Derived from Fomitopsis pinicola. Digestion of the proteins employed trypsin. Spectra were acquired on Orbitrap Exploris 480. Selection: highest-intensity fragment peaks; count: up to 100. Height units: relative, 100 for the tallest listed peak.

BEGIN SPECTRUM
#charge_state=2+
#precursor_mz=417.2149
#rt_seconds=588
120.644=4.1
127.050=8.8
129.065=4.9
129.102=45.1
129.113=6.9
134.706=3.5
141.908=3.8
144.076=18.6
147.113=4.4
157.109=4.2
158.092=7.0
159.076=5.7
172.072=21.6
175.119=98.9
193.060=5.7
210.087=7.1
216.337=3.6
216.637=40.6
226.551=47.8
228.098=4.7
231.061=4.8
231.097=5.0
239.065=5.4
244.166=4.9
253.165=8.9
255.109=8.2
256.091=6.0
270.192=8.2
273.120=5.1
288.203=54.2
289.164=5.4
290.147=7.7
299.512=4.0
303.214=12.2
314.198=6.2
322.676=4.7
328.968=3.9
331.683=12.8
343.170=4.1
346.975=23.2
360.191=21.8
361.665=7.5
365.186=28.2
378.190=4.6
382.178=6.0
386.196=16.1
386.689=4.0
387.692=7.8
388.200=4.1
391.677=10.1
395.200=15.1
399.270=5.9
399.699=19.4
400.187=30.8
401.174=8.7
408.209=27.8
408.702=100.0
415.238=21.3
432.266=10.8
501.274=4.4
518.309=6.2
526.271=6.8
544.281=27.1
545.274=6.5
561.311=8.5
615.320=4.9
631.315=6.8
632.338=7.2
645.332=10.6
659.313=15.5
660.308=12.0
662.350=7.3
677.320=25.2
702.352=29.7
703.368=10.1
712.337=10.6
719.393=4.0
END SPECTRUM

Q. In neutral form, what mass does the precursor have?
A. The neutral mass is 832.415 Da, from (m/z − 1.00728) × 2.

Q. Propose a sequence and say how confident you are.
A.
1) NGTETRR (prob. 95%)

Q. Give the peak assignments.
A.
imm(R)	129.113
a2	144.076
y1-H2O	157.109
y1-NH3	158.092
internal GT	159.076
b2	172.072
y1	175.119
internal TE	231.097
b3-H2O	255.109
b3-NH3	256.091
b3	273.120
y2-NH3	314.198
y5-H2O 2+	322.676
y5 2+	331.683
y6 2+	360.191
parent-H2O 2+	408.209
parent-NH3 2+	408.702
y3-NH3	415.238
y3	432.266
y4-NH3	544.281
y4	561.311
a6	631.315
y5-NH3	645.332
b6	659.313
y5	662.350
y6-NH3	702.352
y6	719.393

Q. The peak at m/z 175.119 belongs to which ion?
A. Ion y1 is the peak at m/z 175.119: the last residue (R), charge 1+.